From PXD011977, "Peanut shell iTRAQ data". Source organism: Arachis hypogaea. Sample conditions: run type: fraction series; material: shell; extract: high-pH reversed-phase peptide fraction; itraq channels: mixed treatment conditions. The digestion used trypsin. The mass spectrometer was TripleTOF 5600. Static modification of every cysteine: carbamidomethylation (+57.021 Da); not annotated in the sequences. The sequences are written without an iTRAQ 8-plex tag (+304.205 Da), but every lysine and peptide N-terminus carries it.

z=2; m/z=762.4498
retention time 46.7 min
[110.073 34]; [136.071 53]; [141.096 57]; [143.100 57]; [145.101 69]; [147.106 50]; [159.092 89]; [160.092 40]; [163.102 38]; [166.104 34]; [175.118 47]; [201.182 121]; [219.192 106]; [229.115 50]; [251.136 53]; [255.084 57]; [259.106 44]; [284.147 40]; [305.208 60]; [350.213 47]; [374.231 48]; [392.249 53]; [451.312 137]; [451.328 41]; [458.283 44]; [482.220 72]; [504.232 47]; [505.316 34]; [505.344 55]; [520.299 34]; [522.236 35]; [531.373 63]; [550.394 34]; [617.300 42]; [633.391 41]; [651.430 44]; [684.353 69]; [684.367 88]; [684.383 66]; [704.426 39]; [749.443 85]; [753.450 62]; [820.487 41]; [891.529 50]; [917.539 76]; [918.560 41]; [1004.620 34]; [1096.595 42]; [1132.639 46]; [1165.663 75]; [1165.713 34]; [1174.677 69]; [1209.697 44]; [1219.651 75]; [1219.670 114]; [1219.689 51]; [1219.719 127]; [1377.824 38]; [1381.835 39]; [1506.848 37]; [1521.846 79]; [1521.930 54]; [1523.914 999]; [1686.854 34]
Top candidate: SQLAATIAAFAR
P(correct): 90%
Also possible: -
Theoretical neutral mass: 1522.8774 Da; Precursor error: +5.0 ppm; Cleavages seen: 6 of 11; Organism: Arachis hypogaea
Fragment assignments:
[110.073 34] ?; [136.071 53] ?; [141.096 57] ?; [143.100 57] ?; [145.101 69] ?; [147.106 50] ?; [159.092 89] ?; [160.092 40] ?; [163.102 38] ?; [166.104 34] ?; [175.118 47] y_1; [201.182 121] ?; [219.192 106] ?; [229.115 50] ?; [251.136 53] ?; [255.084 57] ?; [259.106 44] ?; [284.147 40] ?; [305.208 60] ?; [350.213 47] ?; [374.231 48] ?; [392.249 53] b_1; [451.312 137] ?; [451.328 41] ?; [458.283 44] ?; [482.220 72] ?; [504.232 47] ?; [505.316 34] ?; [505.344 55] ?; [520.299 34] b_2; [522.236 35] ?; [531.373 63] ?; [550.394 34] ?; [617.300 42] ?; [633.391 41] b_3; [651.430 44] ?; [684.353 69] ?; [684.367 88] ?; [684.383 66] ?; [704.426 39] b_4; [749.443 85] y_7; [753.450 62] precursor-H2O++; [820.487 41] ?; [891.529 50] ?; [917.539 76] ?; [918.560 41] ?; [1004.620 34] ?; [1096.595 42] ?; [1132.639 46] y_11; [1165.663 75] ?; [1165.713 34] ?; [1174.677 69] ?; [1209.697 44] ?; [1219.651 75] ?; [1219.670 114] ?; [1219.689 51] ?; [1219.719 127] ?; [1377.824 38] ?; [1381.835 39] ?; [1506.848 37] ?; [1521.846 79] ?; [1521.930 54] ?; [1523.914 999] ?; [1686.854 34] ?